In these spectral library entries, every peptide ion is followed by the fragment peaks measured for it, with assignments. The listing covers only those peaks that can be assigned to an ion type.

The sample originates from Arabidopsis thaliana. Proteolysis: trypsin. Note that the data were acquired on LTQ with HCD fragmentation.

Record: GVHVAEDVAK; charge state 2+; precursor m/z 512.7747
110.072|69% immonium H
129.102|89% a2
130.086|31% y1-NH3
147.113|66% y1
200.139|17% y2-H2O
218.150|100% y2
276.145|18% b3-H2O
294.156|38% b3
317.218|15% y3
393.226|10% b4
434.730|43% y8²⁺
632.325|30% y6
708.334|12% b7
731.394|24% y7
Probability: 0.99

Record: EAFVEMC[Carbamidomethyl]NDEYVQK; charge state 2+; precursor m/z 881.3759
120.081|100% immonium F
129.102|12% y1-H2O
130.086|11% y1-NH3
136.075|9% immonium Y
147.112|23% y1
173.092|18% a2
183.076|16% b2-H2O
201.086|87% b2
201.122|7% int VE-CO
219.113|7% int AF
219.149|33% int FV-CO
228.134|7% int VQ
229.117|22% int VE
247.143|22% int FV
257.160|15% y2-H2O
258.143|24% y2-NH3
275.170|25% y2
330.144|28% b3-H2O
348.154|80% b3
374.238|24% y3
376.185|15% int FVE
419.228|12% a4
429.212|15% b4-H2O
447.223|16% b4
537.302|22% y4
558.255|9% b5-H2O
576.268|8% b5
666.342|15% y5
895.420|15% y7
1055.444|34% y8
1186.484|38% y9
1297.513|7% y10-H2O
1315.526|36% y10
1414.591|11% y11
Probability: 0.99